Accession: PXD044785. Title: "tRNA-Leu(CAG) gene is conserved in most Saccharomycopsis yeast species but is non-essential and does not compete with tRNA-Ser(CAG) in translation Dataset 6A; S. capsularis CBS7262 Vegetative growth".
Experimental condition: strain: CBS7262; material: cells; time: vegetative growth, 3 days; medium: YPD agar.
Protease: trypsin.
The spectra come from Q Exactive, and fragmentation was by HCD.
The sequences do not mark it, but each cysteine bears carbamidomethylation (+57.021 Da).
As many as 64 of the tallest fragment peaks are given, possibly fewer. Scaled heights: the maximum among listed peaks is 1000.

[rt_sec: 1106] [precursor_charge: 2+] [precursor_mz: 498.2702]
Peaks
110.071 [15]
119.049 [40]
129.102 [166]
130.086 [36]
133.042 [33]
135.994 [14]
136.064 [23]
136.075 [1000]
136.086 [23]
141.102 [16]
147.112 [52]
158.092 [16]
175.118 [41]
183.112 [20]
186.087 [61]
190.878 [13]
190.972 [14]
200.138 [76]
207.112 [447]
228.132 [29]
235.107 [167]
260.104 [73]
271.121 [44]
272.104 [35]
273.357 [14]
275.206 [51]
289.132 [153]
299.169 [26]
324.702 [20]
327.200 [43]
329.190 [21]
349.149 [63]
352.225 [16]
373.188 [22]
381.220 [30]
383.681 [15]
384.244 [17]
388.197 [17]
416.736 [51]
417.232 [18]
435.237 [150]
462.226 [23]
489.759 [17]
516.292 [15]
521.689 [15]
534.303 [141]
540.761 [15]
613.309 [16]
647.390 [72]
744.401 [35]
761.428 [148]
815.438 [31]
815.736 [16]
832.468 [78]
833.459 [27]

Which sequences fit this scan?
YANLVCKK, probability 0.99

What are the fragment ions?
129.10 -> y1-H2O, 130.09 -> y1-NH3, 133.04 -> imm C(cam), 136.08 -> imm Y, 147.11 -> y1, 158.09 -> int(AN-CO), 186.09 -> int(AN), 200.14 -> int(NL-CO), 207.11 -> a2, 228.13 -> int(NL), 235.11 -> b2, 260.10 -> int(VC), 275.21 -> y2, 289.13 -> int(CK), 299.17 -> int(ANL), 327.20 -> int(NLV), 349.15 -> b3, 373.19 -> int(LVC), 381.22 -> y6^2, 388.20 -> int(VCK), 416.74 -> y7^2, 435.24 -> y3, 462.23 -> b4, 489.76 -> precursor-NH3^2, 516.29 -> y4-H2O, 534.30 -> y4, 647.39 -> y5, 744.40 -> y6-NH3, 761.43 -> y6, 815.44 -> y7-NH3, 832.47 -> y7

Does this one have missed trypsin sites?
1 (after K7).

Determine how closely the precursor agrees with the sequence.
The m/z calculates to 498.2708, so the error is -1.1 ppm.

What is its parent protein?
Ribosomal 40S subunit protein S18A (DASC09_021080, A0AAV5QKU0, Saccharomycopsis crataegensis), residues 42 to 49.